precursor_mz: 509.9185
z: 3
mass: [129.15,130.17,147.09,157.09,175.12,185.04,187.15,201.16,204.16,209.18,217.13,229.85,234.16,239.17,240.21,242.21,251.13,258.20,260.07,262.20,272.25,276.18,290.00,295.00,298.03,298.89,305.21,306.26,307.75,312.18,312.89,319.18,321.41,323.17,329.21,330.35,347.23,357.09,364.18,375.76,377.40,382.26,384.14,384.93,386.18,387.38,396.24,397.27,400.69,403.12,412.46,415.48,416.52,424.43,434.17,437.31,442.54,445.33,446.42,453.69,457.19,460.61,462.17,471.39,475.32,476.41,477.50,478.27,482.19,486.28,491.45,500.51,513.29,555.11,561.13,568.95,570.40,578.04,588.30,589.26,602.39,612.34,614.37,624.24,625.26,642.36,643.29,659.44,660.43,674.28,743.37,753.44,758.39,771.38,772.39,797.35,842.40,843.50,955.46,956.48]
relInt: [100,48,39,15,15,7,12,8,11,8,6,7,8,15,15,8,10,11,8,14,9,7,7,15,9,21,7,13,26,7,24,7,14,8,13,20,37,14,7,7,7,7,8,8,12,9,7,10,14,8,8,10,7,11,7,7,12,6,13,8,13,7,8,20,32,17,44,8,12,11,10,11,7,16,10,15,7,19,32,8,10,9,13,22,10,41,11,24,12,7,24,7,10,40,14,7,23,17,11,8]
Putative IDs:
1. VRTES(+79.97)SEALKAEK (60%)
2. VRTESS(+79.97)EALKAEK (35%)
Species: Mus musculus
Identified fragments, assuming the first:
parent-H3PO4+++: 477.50
b12-H3PO4++ or b6-H3PO4+: 642.36
b7-H3PO4+: 771.38
y1+: 147.09
y3+: 347.23
y4+: 475.32
y5+: 588.30
y6+: 659.44
b8-H3PO4+: 842.40
y6++: 330.35
b2-NH3+: 239.17
b7-H3PO4+ 13C: 772.39
y3-H2O+ or a3+: 329.21
y6+ 13C: 660.43
y2-H2O+: 258.20
b4+: 486.28
y5+ 13C: 589.26
y2+: 276.18
y5-H2O+: 570.40

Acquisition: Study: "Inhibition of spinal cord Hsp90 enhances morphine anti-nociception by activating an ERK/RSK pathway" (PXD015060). The sample derives from Mus musculus. The experiment used Orbitrap Fusion Lumos as its mass spectrometer. Fragment tolerance: 0.5 m/z.